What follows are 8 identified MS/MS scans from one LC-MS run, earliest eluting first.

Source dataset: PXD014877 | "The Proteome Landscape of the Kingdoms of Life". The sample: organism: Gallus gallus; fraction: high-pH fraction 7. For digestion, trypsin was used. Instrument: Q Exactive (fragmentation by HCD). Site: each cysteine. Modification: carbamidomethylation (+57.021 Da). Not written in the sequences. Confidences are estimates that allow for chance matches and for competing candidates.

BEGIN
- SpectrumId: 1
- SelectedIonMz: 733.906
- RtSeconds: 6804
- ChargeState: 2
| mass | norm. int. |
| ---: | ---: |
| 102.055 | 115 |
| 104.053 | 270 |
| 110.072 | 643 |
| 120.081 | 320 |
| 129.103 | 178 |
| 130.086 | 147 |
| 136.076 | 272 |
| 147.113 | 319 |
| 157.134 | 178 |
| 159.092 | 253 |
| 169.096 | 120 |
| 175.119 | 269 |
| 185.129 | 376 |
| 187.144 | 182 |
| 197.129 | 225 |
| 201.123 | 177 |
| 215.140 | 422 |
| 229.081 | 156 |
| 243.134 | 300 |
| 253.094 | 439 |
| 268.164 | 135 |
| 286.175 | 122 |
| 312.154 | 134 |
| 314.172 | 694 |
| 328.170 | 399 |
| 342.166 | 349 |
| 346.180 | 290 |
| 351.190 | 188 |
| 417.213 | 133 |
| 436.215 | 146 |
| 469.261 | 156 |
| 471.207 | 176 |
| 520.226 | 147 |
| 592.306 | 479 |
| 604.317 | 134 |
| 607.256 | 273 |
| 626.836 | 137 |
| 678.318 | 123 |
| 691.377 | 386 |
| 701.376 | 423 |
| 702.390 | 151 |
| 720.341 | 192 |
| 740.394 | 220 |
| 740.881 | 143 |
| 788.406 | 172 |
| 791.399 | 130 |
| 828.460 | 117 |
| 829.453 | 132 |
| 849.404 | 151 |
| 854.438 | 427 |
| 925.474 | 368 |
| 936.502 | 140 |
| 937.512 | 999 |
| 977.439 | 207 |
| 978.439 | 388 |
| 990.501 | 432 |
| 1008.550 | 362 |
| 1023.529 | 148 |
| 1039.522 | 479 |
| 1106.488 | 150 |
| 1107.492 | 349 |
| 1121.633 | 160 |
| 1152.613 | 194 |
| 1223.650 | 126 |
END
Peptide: LTMLAPNHTDILK
Estimated confidence: very strong, 99%
Elemental formula: C65H111N17O19S
Annotated peaks:
* 937.512 = y8
* 110.072 = imm(H)
* 215.140 = b2
* 328.170 = b3-H2O
* 1008.550 = y9
* 147.113 = y1
* 346.180 = b3
* 104.053 = imm(M)
* 197.129 = b2-H2O
* 187.144 = a2
* 129.103 = y1-H2O
* 1121.633 = y10
* 469.261 = y8++
* 130.086 = y1-NH3
* 626.836 = y11++
* 604.317 = b11++
* 678.318 = internal-PNHTDI

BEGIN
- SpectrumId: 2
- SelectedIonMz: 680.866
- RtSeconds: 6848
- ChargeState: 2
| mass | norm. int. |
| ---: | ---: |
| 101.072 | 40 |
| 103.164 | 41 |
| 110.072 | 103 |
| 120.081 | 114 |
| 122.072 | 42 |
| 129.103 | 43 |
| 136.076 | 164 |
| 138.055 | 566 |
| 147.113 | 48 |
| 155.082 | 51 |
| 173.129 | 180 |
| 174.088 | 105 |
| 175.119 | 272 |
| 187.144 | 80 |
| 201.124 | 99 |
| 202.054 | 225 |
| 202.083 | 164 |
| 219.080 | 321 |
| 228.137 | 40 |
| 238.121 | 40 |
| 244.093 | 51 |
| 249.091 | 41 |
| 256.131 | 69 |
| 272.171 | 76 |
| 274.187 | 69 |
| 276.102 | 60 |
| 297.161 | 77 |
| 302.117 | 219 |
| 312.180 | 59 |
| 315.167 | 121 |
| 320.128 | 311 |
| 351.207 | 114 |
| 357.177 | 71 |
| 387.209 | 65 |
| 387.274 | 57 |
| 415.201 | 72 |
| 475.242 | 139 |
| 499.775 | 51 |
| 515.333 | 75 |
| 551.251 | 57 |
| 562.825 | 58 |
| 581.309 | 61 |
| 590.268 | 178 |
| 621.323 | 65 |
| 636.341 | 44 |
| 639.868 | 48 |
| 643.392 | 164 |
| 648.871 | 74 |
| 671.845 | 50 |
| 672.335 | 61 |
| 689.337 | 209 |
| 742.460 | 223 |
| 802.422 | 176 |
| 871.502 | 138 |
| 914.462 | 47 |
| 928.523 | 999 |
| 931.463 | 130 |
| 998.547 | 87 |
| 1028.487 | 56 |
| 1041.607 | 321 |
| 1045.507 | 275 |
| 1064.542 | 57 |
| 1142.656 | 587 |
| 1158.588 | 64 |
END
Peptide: AM(+15.99)TLGEVQQLVR
Estimated confidence: very strong, 99%
Elemental formula: C57H101N17O19S
Annotated peaks:
* 928.523 = y8
* 1142.656 = y10
* 219.080 = b2
* 1041.607 = y9
* 320.128 = b3
* 175.119 = y1
* 742.460 = y6
* 302.117 = b3-H2O
* 643.392 = y5
* 871.502 = y7
* 515.333 = y4
* 648.871 = p-CH4SO++
* 415.201 = b4-H2O
* 357.177 = internal-EVQ
* 256.131 = b3-CH4SO
* 274.187 = y2
* 562.825 = y10-H2O++
* 387.274 = y3
* 155.082 = b2-CH4SO
* 636.341 = y11-H2O++
* 249.091 = internal-M(+15.99)T
* 101.072 = imm(Q)
* 228.137 = internal-VQ

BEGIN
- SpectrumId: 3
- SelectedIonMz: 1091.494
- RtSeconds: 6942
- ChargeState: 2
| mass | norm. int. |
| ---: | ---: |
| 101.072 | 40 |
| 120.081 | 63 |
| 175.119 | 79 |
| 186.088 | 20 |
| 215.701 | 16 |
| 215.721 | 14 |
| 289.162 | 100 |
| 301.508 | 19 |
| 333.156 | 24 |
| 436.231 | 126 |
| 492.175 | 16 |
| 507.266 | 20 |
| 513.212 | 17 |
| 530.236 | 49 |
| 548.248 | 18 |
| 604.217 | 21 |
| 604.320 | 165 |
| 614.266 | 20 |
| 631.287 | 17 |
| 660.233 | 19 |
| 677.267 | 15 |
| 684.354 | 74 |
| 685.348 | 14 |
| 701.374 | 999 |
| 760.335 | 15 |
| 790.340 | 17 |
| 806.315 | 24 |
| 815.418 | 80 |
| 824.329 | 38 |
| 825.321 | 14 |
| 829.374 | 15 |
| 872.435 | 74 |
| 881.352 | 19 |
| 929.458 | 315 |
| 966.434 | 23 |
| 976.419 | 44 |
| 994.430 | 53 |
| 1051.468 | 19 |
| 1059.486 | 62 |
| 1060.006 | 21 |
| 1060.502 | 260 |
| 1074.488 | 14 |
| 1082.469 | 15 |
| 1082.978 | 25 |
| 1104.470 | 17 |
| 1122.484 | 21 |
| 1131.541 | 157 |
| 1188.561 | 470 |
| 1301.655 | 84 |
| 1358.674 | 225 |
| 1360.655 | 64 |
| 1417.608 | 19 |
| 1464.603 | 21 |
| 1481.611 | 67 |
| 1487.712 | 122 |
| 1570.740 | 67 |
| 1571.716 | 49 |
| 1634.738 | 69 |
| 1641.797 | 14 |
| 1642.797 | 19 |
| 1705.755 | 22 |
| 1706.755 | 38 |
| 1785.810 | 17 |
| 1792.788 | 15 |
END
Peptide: FGQGSAM(+15.99)EGLGAMGGNPPAFNR
Estimated confidence: very strong, 99%
Elemental formula: C92H140N28O30S2
Annotated peaks:
* 701.374 = y6
* 1188.561 = y12
* 929.458 = y9
* 1060.502 = y10
* 1358.674 = y14
* 604.320 = y5
* 1131.541 = y11
* 436.231 = y3
* 1487.712 = y15
* 289.162 = y2
* 1301.655 = y13
* 815.418 = y7
* 175.119 = y1
* 872.435 = y8
* 684.354 = y6-NH3
* 1634.738 = y16
* 1570.740 = y16-CH4SO
* 1481.611 = b16
* 120.081 = imm(F)
* 994.430 = b10
* 530.236 = b6-H2O
* 976.419 = b10-H2O
* 101.072 = imm(Q)
* 824.329 = b8
* 1706.755 = y17 iso1
* 1082.978 = p-NH3++
* 806.315 = b8-H2O
* 333.156 = b3
* 966.434 = a10
* 1705.755 = y17
* 1122.484 = b12
* 1464.603 = b16-NH3
* 186.088 = internal-GQ
* 507.266 = y4
* 881.352 = b9
* 1051.468 = b11
* 548.248 = b6
* 1104.470 = b12-H2O
* 631.287 = b7-CH4SO
* 1792.788 = y18
* 677.267 = b7-H2O

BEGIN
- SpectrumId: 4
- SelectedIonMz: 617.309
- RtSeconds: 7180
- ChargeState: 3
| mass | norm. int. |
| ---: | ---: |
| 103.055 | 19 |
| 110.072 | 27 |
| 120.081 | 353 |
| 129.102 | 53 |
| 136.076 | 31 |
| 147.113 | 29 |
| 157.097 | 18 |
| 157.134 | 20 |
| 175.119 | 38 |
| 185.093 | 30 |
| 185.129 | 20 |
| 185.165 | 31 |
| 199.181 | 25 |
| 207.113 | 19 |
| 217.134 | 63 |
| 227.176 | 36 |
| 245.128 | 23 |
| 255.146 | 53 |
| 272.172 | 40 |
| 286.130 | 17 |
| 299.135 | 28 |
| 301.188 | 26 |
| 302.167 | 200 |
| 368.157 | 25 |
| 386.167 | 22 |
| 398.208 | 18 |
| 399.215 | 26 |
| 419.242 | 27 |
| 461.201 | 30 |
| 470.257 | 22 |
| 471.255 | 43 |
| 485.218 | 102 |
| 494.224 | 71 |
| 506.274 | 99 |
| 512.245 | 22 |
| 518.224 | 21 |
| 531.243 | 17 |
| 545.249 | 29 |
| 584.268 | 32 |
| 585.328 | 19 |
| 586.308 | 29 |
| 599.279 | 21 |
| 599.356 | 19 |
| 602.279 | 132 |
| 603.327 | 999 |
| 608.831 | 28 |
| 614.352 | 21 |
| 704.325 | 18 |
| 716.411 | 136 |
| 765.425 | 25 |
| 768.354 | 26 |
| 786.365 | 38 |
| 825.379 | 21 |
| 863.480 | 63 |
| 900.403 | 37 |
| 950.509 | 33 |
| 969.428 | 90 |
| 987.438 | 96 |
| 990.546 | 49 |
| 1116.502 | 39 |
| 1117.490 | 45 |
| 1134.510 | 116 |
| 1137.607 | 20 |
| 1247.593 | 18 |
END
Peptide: KEEGSAPSNSFIPSFPR
Estimated confidence: very strong, 99%
Elemental formula: C82H124N22O27
Annotated peaks:
* 603.327 = y5
* 120.081 = imm(F)
* 302.167 = y5++
* 716.411 = y6
* 602.279 = b6
* 1134.510 = b11
* 485.218 = b10-H2O++
* 506.274 = y4
* 987.438 = b10
* 969.428 = b10-H2O
* 494.224 = b10++
* 863.480 = y7
* 255.146 = y2-NH3
* 1117.490 = b11-NH3
* 272.172 = y2
* 1116.502 = b11-H2O
* 175.119 = y1
* 786.365 = b8
* 900.403 = b9
* 950.509 = y8
* 584.268 = b6-H2O
* 185.093 = b3-H2O++
* 299.135 = internal-PSN
* 419.242 = y3
* 768.354 = b8-H2O
* 245.128 = y4-NH3++
* 386.167 = internal-PSNS
* 1247.593 = b12
* 531.243 = b5

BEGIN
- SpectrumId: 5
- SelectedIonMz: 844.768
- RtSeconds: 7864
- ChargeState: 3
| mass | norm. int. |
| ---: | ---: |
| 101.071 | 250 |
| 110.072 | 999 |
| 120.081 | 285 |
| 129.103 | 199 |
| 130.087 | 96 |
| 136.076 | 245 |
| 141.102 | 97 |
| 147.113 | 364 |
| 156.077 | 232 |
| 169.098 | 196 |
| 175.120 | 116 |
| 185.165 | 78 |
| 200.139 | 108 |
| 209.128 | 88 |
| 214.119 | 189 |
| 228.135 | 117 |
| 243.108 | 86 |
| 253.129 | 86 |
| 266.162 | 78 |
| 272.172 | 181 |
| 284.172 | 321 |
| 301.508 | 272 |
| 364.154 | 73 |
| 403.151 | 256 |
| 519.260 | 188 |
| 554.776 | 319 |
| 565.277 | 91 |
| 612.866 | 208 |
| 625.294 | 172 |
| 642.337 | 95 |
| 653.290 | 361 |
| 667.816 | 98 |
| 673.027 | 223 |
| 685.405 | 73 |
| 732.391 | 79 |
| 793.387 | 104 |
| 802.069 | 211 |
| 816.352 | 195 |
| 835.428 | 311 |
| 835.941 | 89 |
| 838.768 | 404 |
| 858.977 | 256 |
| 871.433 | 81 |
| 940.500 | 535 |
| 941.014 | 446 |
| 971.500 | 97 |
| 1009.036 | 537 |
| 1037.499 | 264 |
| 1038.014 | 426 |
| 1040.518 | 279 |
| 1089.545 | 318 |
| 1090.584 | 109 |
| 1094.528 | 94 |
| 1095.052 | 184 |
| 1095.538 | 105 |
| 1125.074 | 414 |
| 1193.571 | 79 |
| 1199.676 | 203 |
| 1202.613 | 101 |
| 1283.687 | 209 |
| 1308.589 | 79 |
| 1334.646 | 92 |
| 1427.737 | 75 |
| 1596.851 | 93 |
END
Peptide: ASDELHYTYLDTFGRPVIVAHK
Estimated confidence: strong, 90%
Elemental formula: C116H174N30O34
Annotated peaks:
* 110.072 = imm(H)
* 1009.036 = y17++
* 940.500 = y16++
* 1125.074 = b20++
* 838.768 = p-H2O+++
* 147.113 = y1
* 653.290 = b6
* 284.172 = y2
* 1089.545 = b19++
* 120.081 = imm(F)
* 403.151 = b4
* 858.977 = y15++
* 136.076 = imm(Y)
* 612.866 = y11++
* 129.103 = y1-H2O
* 816.352 = b7
* 625.294 = a6
* 130.087 = y1-NH3
* 1193.571 = b10
* 1308.589 = b11
* 266.162 = y2-H2O

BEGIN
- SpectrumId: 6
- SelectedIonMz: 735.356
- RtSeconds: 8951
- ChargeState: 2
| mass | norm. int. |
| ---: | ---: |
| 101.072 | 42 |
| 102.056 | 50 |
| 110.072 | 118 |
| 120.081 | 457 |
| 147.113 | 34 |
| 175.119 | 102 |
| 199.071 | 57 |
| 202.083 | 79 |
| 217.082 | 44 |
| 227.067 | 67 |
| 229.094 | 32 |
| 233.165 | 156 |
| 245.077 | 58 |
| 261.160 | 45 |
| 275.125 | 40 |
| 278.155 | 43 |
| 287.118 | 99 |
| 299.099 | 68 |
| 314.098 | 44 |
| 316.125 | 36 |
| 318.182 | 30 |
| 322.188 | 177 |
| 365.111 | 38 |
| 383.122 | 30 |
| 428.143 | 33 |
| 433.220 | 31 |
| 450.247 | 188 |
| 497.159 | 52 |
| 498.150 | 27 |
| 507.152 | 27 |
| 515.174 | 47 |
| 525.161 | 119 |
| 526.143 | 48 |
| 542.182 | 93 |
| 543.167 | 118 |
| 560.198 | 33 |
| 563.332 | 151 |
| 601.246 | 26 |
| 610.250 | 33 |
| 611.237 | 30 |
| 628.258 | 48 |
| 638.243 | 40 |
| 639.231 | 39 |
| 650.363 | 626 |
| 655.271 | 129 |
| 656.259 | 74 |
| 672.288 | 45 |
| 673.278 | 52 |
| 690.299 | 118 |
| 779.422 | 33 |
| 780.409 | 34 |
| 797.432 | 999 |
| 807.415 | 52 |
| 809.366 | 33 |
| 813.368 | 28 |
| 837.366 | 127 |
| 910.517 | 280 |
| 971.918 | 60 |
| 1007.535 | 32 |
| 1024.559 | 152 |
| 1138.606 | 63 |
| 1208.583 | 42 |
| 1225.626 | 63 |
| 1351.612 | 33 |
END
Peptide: EDSNNLFSLQFR
Estimated confidence: very strong, 99%
Elemental formula: C64H96N18O22
Annotated peaks:
* 797.432 = y6
* 650.363 = y5
* 120.081 = imm(F)
* 910.517 = y7
* 450.247 = y3
* 322.188 = y2
* 233.165 = internal-LF-CO
* 1024.559 = y8
* 563.332 = y4
* 655.271 = b6-H2O
* 543.167 = b5-NH3
* 175.119 = y1
* 542.182 = b5-H2O
* 202.083 = internal-SN
* 656.259 = b6-NH3
* 227.067 = b2-H2O
* 1225.626 = y10
* 1138.606 = y9
* 245.077 = b2
* 673.278 = b6
* 102.056 = a1
* 261.160 = internal-LF
* 314.098 = b3-H2O
* 217.082 = a2
* 101.072 = imm(Q)
* 316.125 = internal-SNN
* 780.409 = y6-NH3
* 560.198 = b5
* 779.422 = y6-H2O
* 428.143 = b4-H2O
* 229.094 = internal-NN
* 1007.535 = y8-NH3
* 433.220 = y3-NH3

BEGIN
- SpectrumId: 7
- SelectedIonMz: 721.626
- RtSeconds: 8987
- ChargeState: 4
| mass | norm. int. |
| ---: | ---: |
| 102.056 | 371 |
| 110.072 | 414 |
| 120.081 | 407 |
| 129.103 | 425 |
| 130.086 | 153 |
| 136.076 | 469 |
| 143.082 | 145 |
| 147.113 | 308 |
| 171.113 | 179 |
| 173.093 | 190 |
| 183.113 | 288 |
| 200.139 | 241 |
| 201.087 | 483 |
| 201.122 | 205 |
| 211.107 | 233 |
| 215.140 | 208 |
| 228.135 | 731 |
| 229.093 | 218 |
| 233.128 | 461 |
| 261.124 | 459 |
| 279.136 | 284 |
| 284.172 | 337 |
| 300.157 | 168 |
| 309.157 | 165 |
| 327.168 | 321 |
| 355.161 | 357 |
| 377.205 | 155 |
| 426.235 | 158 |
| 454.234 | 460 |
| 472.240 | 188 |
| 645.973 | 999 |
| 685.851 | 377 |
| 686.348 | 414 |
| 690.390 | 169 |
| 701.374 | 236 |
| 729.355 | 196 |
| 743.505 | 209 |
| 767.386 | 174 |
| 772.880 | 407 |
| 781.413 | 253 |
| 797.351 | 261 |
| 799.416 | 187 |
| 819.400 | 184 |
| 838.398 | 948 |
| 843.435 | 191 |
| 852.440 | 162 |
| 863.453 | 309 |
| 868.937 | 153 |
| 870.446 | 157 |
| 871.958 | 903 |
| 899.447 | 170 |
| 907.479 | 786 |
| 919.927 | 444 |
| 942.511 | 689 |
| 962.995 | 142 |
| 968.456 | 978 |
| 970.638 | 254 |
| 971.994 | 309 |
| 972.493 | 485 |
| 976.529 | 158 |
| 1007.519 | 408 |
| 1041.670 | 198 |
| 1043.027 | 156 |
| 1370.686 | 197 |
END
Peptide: EGSVVVDLAAEAGGNIETTKPGELYVHK
Estimated confidence: strong, 90%
Elemental formula: C126H203N33O44
Annotated peaks:
* 871.958 = y16++
* 907.479 = y17++
* 942.511 = y8
* 972.493 = y18++ iso1
* 136.076 = imm(Y)
* 454.234 = b5-H2O
* 129.103 = y1-H2O
* 686.348 = b7
* 110.072 = imm(H)
* 1007.519 = y19++
* 102.056 = a1
* 355.161 = b4-H2O
* 284.172 = y2
* 863.453 = y16-NH3++
* 971.994 = y18++
* 147.113 = y1
* 781.413 = b8-H2O
* 701.374 = y12++
* 229.093 = internal-GGN
* 843.435 = y15++
* 472.240 = b5
* 799.416 = b8
* 300.157 = internal-DLA
* 852.440 = b9-H2O
* 870.446 = b9
* 1043.027 = y20++
* 130.086 = y1-NH3
* 962.995 = b20-NH3++

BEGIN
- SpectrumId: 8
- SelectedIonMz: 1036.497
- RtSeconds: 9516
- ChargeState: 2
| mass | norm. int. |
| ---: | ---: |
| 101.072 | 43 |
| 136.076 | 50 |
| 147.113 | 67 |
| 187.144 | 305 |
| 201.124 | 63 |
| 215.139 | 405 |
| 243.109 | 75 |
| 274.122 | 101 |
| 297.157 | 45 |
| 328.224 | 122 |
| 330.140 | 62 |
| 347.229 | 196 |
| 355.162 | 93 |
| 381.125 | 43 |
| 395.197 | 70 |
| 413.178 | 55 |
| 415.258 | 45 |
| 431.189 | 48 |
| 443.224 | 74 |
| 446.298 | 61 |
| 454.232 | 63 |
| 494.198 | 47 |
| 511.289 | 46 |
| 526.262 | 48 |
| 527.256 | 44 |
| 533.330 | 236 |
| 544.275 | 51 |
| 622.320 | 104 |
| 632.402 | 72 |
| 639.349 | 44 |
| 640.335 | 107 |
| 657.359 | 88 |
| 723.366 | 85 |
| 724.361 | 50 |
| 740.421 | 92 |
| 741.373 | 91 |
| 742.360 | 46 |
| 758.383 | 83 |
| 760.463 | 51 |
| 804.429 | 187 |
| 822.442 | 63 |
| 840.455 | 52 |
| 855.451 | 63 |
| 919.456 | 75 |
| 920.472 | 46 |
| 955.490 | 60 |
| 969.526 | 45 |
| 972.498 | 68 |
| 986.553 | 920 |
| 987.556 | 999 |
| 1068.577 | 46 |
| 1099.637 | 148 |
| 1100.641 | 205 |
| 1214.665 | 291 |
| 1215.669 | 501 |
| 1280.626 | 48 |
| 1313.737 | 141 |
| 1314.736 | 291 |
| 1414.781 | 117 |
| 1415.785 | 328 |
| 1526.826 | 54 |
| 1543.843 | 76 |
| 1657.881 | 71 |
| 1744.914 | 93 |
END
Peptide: LCYGLNADFVDPAQITM(+15.99)K
Estimated confidence: strong, 90%
Elemental formula: C91H142N22O29S2
Annotated peaks:
* 804.429 = y7
* 274.122 = b2
* 919.456 = y8
* 395.197 = y3
* 147.113 = y1
* 136.076 = imm(Y)
* 1280.626 = y11
* 101.072 = imm(Q)